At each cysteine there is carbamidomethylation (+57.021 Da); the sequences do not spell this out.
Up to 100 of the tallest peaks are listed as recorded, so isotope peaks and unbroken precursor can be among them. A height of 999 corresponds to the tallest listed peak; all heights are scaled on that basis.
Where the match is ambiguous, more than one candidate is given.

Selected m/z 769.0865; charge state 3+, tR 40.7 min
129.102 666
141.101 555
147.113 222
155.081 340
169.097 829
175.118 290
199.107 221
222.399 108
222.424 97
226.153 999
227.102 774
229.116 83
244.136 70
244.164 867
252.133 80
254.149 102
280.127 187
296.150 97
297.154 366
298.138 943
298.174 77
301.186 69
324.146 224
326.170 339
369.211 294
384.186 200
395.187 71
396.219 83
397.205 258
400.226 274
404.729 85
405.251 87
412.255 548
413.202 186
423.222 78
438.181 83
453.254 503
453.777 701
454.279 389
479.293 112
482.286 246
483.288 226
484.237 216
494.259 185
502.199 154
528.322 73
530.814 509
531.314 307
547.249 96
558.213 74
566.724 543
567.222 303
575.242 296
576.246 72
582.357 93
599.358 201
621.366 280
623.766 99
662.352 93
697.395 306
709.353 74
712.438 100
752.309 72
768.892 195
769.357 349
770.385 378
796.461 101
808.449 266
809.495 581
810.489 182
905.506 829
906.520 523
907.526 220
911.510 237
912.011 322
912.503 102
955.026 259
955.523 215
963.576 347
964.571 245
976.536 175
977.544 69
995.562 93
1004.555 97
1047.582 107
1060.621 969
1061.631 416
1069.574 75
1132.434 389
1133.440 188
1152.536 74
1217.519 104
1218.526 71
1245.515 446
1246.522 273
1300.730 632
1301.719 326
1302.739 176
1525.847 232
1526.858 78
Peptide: APEVSPAQPKPGVAAPPEVAPAPK (99%)
Theoretical neutral mass: 2304.2478 Da
Error: -4.4 ppm
Matched intensity: 46%
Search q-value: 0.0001
Source protein: Protein PRRC2C (Prrc2c, Q3TLH4)
Species: Mus musculus
Neutral mass: 2304.238 Da
Order not fixed by the main ion series: A1-P2, P6-Q8, P9-K10, P11-V13, P17-E18, V19-A20, P21-A22
Peak assignments: 147.113 is y1, 244.164 is y2, 412.255 is y4, 582.357 is y6, 808.449 is y8, 404.729 is y8++, 905.506 is y9, 453.254 is y9++, 976.536 is y10, 1047.582 is y11, 1300.730 is y14, 1525.847 is y16, 911.510 is y19++, 955.026 is y20++, 1004.555 is y21++, 169.097 is b2, 298.138 is b3, 397.205 is b4, 484.237 is b5, 129.102 is y1-H2O, 226.153 is y2-H2O, 298.174 is y3-NH3, 396.219 is y8-NH3++, 995.562 is y21-H2O++, 280.127 is b3-H2O, 494.259 is b10-H2O++, 141.101 is a2, 369.211 is a4, 254.149 is int(PGV), 297.154 is int(PAQ), 326.170 is int(PEV), 384.186 is int(SPAQ), 395.187 is int(APPE), 413.202 is int(PEVS), 423.222 is int(PPEV), 479.293 is int(PKPGV), 912.011 is y19++ M+1, 955.523 is y20++ M+1, 977.544 is y10 M+1, 1526.858 is y16 M+1

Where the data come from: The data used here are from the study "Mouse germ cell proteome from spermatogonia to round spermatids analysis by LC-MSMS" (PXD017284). Species: Mus musculus. Experimental condition: material: male germ cells; fraction: fraction 2. enzyme=trypsin. Acquisition details: instrument Q Exactive HF, fragmentation HCD.